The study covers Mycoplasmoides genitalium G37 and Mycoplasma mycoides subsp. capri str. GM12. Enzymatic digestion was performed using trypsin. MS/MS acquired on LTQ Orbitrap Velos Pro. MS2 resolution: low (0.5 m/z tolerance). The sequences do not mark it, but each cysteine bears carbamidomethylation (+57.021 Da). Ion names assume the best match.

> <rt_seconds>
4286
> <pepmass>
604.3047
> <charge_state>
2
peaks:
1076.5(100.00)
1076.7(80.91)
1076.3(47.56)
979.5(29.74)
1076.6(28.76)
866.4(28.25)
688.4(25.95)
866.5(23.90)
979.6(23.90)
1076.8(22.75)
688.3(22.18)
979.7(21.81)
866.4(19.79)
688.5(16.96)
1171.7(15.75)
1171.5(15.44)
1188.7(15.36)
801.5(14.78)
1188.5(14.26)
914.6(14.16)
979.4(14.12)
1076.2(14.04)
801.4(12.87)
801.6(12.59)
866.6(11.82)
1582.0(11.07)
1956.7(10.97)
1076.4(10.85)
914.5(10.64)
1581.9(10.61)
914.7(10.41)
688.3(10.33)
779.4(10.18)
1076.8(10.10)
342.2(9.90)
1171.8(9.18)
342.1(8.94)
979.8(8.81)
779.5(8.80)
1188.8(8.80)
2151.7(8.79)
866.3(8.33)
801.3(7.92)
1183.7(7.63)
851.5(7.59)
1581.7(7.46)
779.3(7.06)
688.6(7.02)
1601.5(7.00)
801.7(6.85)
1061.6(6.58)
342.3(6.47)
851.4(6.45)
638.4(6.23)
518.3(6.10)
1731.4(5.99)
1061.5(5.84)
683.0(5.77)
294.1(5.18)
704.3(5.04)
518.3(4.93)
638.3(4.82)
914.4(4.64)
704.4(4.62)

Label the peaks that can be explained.
779.4 (y6), 866.4 (y7), 979.5 (y8), 1076.5 (y9), 342.2 (b3), 1061.6 (b9), 518.3 (y4-18), 914.6 (b8-18)

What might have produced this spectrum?
MPLSNELFEK
Estimated confidence: firm

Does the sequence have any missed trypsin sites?
No.

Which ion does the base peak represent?
m/z 1076.5 represents y9, namely the last 9 residues (PLSNELFEK), charge 1+.

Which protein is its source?
High affinity transport system p37 family protein (TS59_0880, A0AAE2EJ81, Mycoplasma mycoides), residues 455 to 464; it is shared, with other genes numbering 1.